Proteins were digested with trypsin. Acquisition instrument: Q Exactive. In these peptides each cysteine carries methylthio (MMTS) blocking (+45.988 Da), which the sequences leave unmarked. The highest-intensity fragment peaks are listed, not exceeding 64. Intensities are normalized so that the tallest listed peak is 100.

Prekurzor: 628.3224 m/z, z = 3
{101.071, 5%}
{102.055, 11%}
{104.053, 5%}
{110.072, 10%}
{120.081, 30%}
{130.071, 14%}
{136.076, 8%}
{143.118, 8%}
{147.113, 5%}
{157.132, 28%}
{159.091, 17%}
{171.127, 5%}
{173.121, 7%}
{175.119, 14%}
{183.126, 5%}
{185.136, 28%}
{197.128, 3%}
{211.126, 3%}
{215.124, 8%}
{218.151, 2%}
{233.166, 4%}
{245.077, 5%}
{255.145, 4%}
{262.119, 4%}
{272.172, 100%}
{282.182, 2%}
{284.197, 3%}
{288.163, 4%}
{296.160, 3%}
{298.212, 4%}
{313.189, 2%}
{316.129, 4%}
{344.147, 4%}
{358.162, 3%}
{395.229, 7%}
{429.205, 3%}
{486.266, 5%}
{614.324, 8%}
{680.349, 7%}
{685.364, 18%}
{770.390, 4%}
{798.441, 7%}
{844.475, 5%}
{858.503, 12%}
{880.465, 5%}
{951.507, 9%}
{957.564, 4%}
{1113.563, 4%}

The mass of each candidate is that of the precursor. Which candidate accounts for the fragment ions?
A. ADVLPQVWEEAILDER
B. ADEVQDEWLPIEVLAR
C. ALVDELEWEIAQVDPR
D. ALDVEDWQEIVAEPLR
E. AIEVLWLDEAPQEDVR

C, that is, ALVDELEWEIAQVDPR. For the b and y ions, the match counts are 1 for A, 1 for B, 9 for C, 1 for D and 1 for E.

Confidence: 0.99
Labelled peaks: 175.119 y1; 272.172 y2; 486.266 y4; 614.324 y5; 685.364 y6; 798.441 y7; 1113.563 y9; 284.197 b3; 770.390 b7; 255.145 y2-17; 157.132 a2; 245.077 int(DE); 313.189 int(IAQ); 316.129 int(EW); 344.147 int(VDE); 358.162 int(DEL); 101.071 imm Q; 102.055 imm E; 159.091 imm W